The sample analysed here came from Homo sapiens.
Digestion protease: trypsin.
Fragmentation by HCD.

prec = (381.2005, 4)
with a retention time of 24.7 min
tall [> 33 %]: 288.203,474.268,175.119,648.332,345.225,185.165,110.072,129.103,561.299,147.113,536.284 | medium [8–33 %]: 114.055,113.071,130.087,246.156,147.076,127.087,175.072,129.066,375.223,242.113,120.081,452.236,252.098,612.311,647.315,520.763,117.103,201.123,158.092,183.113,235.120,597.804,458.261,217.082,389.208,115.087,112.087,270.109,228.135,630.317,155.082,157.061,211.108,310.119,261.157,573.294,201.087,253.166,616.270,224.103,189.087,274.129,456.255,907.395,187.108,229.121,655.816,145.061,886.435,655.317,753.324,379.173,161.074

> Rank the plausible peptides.
VIDGPHSGREGEIR
Confidence: 0.99
Other candidates: -

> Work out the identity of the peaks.
110.072 [immonium H], 112.087 [immonium R-NH3], 158.092 [y1-NH3+], 175.119 [y1+], 185.165 [a2+], 229.121 [y4-NH3++], 270.109 [internal-DGP], 288.203 [y2+], 379.173 [internal-GPHS], 452.236 [y8++], 456.255 [y4-H2O+], 474.268 [y4+], 520.763 [y9++], 597.804 [y11++], 655.317 [y12++], 655.816 [y12++ isotope], 886.435 [y8-NH3+]

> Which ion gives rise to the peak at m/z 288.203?
m/z 288.203 is identified as y2+, representing the last 2 residues (IR), charge 1+.

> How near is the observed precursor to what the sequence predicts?
From the calculated m/z, 381.1997, an error of +2.2 ppm follows.

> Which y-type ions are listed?
y1, y2, y4, y8, y9, y11 and y12.

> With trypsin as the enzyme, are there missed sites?
Missed sites: 1, after R9.